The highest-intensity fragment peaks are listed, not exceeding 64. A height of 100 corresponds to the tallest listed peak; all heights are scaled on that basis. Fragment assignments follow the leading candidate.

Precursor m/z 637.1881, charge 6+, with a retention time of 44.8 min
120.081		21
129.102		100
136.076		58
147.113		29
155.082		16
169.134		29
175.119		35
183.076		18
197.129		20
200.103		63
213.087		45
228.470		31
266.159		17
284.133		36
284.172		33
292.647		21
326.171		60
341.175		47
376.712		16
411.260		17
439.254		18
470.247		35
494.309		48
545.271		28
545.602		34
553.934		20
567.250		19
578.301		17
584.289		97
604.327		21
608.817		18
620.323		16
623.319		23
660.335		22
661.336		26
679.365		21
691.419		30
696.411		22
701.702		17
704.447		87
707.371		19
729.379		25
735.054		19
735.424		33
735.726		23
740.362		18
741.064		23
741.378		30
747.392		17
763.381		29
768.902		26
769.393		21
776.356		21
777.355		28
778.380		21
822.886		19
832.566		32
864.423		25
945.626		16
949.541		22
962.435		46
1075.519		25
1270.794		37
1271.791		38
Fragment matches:
| m/z | ion |
|---|---|
| 147.113 | y1 +K |
| 284.172 | y2 +H |
| 494.309 | y4 +PL |
| 704.447 | y6 +PL |
| 945.626 | y8 +IK |
| 1270.794 | y11 +PDL |
| 470.247 | b4 |
| 584.289 | b5 +N |
| 292.647 | b5^2 |
| 341.175 | b6^2 +P |
| 679.365 | b12^2 |
| 707.371 | b21^3 |
| 741.064 | b22^3 +T |
| 129.102 | y1-18 |
| 266.159 | y2-18 |
| 691.419 | y12-17^2 |
| 284.133 | b5-17^2 |
| 763.381 | b7-17 |
| 326.171 | internal-PDL |
| 439.254 | internal-PDLI |
| 1271.791 | y11 isotope |
Putative peptide: GRQQNPVVNNHIGGKGPPAPTTQAQPDLIKPLPLHK (prob. 90%)
Mods: none | Precursor error: -0.4 ppm | Matched intensity: 43% | Cleavages seen: 12 of 35 | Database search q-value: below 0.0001 | Organism: Homo sapiens | Neutral mass: 3817.085 Da

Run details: The sample originates from Homo sapiens. Conditions of this sample: strain: HEK-293T; material: nuclear extract; extract: mNeonGreen-Trap immunoprecipitation. The protein sample was treated with trypsin for digestion. MS/MS on Orbitrap Exploris 480, fragmentation by HCD.